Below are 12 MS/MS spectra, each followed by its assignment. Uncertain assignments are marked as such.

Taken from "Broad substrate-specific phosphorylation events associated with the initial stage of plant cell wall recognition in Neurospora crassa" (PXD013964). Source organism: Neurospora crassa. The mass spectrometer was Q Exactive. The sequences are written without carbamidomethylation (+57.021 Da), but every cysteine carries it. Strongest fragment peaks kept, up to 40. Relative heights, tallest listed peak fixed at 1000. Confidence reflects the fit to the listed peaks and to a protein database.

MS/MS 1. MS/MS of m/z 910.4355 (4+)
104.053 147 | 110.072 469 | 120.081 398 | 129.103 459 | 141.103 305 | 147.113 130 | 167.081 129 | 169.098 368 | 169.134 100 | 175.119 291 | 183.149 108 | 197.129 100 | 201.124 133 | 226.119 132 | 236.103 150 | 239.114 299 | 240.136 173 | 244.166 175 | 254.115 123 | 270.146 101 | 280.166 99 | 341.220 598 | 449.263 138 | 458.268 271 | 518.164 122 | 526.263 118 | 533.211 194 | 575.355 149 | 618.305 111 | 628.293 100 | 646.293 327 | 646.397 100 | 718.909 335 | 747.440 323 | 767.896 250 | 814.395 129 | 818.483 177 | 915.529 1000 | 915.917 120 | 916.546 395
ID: no peptide assigned

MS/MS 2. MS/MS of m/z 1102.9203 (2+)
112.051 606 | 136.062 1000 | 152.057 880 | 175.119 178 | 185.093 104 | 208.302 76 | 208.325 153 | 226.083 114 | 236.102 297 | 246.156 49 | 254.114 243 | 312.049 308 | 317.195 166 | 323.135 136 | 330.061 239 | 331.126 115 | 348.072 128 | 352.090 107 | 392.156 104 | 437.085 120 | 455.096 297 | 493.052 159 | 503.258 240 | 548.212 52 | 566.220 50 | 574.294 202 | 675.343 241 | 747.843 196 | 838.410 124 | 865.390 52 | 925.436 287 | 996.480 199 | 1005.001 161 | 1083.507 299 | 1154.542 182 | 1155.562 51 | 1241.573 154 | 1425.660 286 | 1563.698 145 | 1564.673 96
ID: SSSS[Phospho]PSS[Phospho]PSSASASYTAGEAAR
Probability correct: 55%
Runners-up: SSS[Phospho]SPSS[Phospho]PSSASASYTAGEAAR - 10%; SS[Phospho]SSPSS[Phospho]PSSASASYTAGEAAR - 10%; S[Phospho]SSSPSS[Phospho]PSSASASYTAGEAAR - 5%
Fragment matches under the best match: 175.119 is y1 | 246.156 is y2 | 317.195 is y3 | 503.258 is y5 | 574.294 is y6 | 675.343 is y7 | 838.410 is y8 | 925.436 is y9 | 996.480 is y10 | 1083.507 is y11 | 1154.542 is y12 | 1241.573 is y13 | 1425.660 is y15 | 747.843 is y16-H3PO4^2+ | 331.126 is b4-H3PO4 | 352.090 is internal-SS[Phospho]P | 1155.562 is y12 13C

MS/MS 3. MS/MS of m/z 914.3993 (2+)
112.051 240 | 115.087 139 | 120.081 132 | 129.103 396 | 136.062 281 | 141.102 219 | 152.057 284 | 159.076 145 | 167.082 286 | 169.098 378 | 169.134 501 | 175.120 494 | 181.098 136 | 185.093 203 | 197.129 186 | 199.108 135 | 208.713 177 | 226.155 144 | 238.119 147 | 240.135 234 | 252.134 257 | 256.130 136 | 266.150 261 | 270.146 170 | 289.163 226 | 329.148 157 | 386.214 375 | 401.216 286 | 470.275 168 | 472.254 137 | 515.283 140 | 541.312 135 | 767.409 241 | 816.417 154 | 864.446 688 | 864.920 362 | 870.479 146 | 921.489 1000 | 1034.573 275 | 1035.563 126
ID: SAS[Phospho]TSS[Phospho]ILGPPPTAPER
Probability correct: 25%
Runners-up: SASTS[Phospho]S[Phospho]ILGPPPTAPER - 20%; SAS[Phospho]TS[Phospho]SILGPPPTAPER - 15%; SAST[Phospho]SS[Phospho]ILGPPPTAPER - 15%
Fragment matches under the best match: 175.120 is y1 | 401.216 is y3 | 472.254 is y4 | 767.409 is y7 | 864.446 is y8 | 921.489 is y9 | 1034.573 is y10 | 159.076 is b2 | 329.148 is b4-H3PO4 | 252.134 is internal-GPP | 270.146 is internal-PTA | 1035.563 is y10 13C

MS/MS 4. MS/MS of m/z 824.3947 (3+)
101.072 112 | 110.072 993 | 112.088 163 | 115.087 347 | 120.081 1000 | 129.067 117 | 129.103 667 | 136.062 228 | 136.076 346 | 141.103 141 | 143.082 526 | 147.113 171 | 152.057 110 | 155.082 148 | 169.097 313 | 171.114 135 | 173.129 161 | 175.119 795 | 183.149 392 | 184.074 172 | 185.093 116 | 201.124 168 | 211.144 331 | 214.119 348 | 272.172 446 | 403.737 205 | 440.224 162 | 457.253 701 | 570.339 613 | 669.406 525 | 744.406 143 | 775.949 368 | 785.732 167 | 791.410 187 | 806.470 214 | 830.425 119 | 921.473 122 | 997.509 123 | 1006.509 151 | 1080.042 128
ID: unidentified

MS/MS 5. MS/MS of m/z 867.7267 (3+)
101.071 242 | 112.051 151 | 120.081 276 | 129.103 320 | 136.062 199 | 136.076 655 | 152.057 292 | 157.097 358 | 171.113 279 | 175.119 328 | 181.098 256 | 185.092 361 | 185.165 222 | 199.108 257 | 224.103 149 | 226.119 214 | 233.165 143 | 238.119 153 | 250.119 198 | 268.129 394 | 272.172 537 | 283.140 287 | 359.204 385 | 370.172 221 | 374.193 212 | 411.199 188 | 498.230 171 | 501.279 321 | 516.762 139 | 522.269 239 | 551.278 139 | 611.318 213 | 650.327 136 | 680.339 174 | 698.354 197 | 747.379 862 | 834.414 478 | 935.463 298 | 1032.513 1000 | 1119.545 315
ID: no confident match

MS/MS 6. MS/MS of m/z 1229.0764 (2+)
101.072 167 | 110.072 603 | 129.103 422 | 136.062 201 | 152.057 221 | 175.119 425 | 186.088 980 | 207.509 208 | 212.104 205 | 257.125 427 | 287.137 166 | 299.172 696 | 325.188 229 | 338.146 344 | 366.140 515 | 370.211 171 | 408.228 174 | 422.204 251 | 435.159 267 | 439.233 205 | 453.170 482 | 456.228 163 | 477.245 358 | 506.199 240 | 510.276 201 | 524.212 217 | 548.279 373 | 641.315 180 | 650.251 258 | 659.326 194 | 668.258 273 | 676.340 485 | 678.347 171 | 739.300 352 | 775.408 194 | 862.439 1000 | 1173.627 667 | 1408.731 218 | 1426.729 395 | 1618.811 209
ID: not identified

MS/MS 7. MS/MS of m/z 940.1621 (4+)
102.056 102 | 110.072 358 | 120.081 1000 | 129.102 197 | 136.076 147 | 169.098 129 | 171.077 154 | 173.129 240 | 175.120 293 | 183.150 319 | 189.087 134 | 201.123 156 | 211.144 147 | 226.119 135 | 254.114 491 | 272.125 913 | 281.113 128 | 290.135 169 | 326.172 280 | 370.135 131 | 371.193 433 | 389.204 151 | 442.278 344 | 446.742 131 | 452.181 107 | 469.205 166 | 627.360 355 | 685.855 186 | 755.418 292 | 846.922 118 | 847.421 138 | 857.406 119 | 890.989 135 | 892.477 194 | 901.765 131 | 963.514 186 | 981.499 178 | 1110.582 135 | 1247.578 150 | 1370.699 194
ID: no confident match

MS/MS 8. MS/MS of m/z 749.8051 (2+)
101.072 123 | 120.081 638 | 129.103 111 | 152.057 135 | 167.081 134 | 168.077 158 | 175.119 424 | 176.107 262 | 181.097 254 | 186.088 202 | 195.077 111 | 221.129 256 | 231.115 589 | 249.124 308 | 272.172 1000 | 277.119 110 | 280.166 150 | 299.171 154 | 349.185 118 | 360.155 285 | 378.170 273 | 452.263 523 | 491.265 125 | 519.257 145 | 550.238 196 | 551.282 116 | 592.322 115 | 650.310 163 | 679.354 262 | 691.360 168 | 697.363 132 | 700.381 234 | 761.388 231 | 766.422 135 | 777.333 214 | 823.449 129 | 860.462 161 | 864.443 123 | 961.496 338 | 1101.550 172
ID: FTEFVS[Phospho]GTPT[Phospho]PR
Probability correct: 85%
Runners-up: FTEFVSGT[Phospho]PT[Phospho]PR - 10%
Modifications: phosphorylation on S6 and phosphorylation on T10
Theoretical neutral mass: 1497.5942 Da
Share of listed intensity explained: 51%
Fragment matches under the best match: 175.119 is y1 | 272.172 is y2 | 550.238 is y4 | 249.124 is b2 | 378.170 is b3 | 452.263 is y4-H3PO4 | 777.333 is y7-H3PO4 | 231.115 is b2-H2O | 360.155 is b3-H2O | 221.129 is a2 | 277.119 is internal-EF | 120.081 is F immonium

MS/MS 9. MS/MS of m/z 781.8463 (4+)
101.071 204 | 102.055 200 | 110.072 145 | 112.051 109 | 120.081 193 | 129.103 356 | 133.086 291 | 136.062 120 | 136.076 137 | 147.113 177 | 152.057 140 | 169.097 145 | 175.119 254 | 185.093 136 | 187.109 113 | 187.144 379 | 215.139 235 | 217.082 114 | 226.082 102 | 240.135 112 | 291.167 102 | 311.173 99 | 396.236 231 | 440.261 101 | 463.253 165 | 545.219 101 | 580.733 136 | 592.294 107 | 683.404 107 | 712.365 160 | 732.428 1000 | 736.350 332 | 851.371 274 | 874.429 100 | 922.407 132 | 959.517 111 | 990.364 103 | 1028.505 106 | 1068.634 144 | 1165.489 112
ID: none found

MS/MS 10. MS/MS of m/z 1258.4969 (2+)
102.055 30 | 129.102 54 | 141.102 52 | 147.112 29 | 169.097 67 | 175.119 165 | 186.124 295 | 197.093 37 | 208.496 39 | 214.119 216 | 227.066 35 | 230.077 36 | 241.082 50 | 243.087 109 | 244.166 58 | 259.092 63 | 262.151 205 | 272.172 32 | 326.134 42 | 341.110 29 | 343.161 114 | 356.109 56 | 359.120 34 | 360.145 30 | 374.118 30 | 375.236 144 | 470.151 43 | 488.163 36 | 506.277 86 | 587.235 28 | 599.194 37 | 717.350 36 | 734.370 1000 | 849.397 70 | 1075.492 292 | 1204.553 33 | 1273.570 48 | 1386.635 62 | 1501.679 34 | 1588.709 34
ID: NVEEDNESDLS[Phospho]EPEDPMMLSR
Probability correct: 99%
Modifications: phosphorylation on S11
Theoretical neutral mass: 2514.9768 Da
Share of listed intensity explained: 84%
Fragment matches: 175.119 is y1 | 262.151 is y2 | 375.236 is y3 | 506.277 is y4 | 734.370 is y6 | 849.397 is y7 | 1075.492 is y9 | 214.119 is b2 | 343.161 is b3 | 587.235 is b5 | 717.350 is y6-NH3 | 1386.635 is y12-H3PO4 | 1501.679 is y13-H3PO4 | 1588.709 is y14-H3PO4 | 197.093 is b2-NH3 | 326.134 is b3-NH3 | 186.124 is a2 | 230.077 is internal-DN | 241.082 is internal-EE-H2O | 259.092 is internal-EE | 341.110 is internal-EDN-H2O | 356.109 is internal-EED-H2O | 359.120 is internal-EDN | 360.145 is internal-PMM | 374.118 is internal-EED | 488.163 is internal-EEDN | 102.055 is E immonium

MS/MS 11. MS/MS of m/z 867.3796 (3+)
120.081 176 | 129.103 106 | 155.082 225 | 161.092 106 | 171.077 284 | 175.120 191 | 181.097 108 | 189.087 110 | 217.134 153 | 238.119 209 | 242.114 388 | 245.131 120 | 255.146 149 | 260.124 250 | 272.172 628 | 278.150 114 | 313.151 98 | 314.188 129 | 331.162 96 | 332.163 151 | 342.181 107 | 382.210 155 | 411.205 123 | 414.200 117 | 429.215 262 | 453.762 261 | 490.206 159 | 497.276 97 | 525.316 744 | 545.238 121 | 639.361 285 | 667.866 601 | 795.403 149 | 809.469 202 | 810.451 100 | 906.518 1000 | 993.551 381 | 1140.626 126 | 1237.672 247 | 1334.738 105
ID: TSAATMS[Phospho]S[Phospho]NPGTPPFSPGLNPGVPR
Probability correct: 30%
Runners-up: TSAATMSS[Phospho]NPGT[Phospho]PPFSPGLNPGVPR - 25%; TSAAT[Phospho]MSS[Phospho]NPGTPPFSPGLNPGVPR - 15%; TSAATMS[Phospho]SNPGT[Phospho]PPFSPGLNPGVPR - 10%
Fragment matches under the best match: 175.120 is y1 | 272.172 is y2 | 525.316 is y5 | 639.361 is y6 | 809.469 is y8 | 906.518 is y9 | 453.762 is y9^2+ | 993.551 is y10 | 497.276 is y10^2+ | 1140.626 is y11 | 1237.672 is y12 | 667.866 is y13^2+ | 189.087 is b2 | 260.124 is b3 | 331.162 is b4 | 255.146 is y2-NH3 | 171.077 is b2-H2O | 242.114 is b3-H2O | 313.151 is b4-H2O | 414.200 is b5-H2O | 545.238 is b6-H2O | 161.092 is a2 | 155.082 is internal-PG | 217.134 is internal-PF-CO | 245.131 is internal-PF | 332.163 is internal-PFS | 342.181 is internal-PPF | 382.210 is internal-PGLN | 429.215 is internal-PPFS | 120.081 is F immonium

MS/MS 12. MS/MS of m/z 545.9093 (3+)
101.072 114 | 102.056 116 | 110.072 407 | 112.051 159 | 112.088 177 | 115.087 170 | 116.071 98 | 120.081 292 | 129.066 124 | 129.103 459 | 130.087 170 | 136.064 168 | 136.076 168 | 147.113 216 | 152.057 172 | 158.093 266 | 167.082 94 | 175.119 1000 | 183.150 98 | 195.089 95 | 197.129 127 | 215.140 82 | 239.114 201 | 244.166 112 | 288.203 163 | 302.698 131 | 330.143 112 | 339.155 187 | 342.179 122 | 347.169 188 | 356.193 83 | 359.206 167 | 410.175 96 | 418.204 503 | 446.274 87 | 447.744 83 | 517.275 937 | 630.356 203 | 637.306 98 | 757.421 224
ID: no reliable match